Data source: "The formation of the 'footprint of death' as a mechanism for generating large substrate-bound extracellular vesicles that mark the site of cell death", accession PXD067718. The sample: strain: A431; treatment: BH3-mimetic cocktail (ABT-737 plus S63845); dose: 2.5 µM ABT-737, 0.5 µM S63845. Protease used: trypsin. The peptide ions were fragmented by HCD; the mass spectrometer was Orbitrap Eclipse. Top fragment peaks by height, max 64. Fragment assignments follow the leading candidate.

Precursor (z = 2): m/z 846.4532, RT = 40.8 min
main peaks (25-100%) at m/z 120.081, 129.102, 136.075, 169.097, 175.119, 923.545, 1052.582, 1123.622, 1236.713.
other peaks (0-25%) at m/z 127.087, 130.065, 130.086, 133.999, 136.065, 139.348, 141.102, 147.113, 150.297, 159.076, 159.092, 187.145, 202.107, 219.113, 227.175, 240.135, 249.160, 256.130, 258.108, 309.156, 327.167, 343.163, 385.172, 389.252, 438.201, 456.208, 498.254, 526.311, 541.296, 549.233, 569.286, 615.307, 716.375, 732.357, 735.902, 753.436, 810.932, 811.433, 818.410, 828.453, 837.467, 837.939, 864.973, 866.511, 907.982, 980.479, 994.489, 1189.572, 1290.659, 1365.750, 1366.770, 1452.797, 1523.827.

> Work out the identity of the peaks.
175.119 y1, 389.252 y3, 526.311 y4, 753.436 y6, 866.511 y7, 923.545 y8, 1052.582 y9, 1123.622 y10, 1236.713 y11, 1365.750 y12, 1452.797 y13, 1523.827 y14, 810.932 y15^2, 169.097 b2, 240.135 b3, 327.167 b4, 456.208 b5, 569.286 b6, 309.156 b4-18, 438.201 b5-18, 141.102 a2, 541.296 a6, 837.467 precursor-18^2, 837.939 precursor-17^2, 159.076 int. AS, 256.130 int. PAS, 258.108 int. AEG, 385.172 int. PASE, 498.254 int. PASEI, 811.433 y15^2 13C

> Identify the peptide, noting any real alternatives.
{"APASEIAEGLNLHTIR": "very likely, 90%"}

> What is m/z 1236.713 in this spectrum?
The peak at m/z 1236.713 is assigned to y11, which represents the last 11 residues (IAEGLNLHTIR), charge 1+.

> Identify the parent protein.
ADP-ribosylation factor-like protein 3 (ARL3, P36405), residues 134 to 149.

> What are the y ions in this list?
y1, y3, y4, y6, y7, y8, y9, y10, y11, y12, y13, y14 and y15.

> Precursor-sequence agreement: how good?
-5.0 ppm, based on a calculated m/z of 846.4574.